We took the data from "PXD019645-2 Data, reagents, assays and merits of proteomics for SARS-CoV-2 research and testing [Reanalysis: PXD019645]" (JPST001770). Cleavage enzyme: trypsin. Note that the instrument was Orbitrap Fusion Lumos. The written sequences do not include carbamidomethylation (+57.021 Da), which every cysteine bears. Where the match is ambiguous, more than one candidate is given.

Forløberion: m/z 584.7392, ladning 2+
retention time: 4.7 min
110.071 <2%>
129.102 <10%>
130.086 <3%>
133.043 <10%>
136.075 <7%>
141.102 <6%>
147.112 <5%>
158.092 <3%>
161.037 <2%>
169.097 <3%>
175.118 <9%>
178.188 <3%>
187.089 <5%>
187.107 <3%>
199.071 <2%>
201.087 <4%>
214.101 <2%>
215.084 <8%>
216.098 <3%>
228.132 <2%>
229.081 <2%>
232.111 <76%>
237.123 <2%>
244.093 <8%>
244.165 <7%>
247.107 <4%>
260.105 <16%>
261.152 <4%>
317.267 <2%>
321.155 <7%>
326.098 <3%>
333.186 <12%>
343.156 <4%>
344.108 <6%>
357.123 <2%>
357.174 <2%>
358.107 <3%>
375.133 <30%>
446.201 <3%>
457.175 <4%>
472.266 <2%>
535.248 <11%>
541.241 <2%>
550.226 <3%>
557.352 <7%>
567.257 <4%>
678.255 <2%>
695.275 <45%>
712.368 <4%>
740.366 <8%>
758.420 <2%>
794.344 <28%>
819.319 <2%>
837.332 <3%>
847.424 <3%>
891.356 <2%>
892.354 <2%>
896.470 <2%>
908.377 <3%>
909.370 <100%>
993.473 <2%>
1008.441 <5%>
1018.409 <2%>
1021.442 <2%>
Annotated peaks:
* 175.118 = y1
* 333.186 = y3
* 535.248 = y5
* 695.275 = y6
* 794.344 = y7
* 909.370 = y8
* 1008.441 = y9
* 260.105 = b2
* 375.133 = b3
* 158.092 = y1-17
* 678.255 = y6-17
* 891.356 = y8-18
* 357.123 = b3-18
* 133.043 = a1
* 232.111 = a2
Assignment: CVDVCSDASR
Probability correct: 0.99
Elemental formula: C43H73N15O19S2
Theoretical neutral mass: 1167.4649 Da
Bonds covered: 7 of 9
Measured neutral mass: 1167.464 Da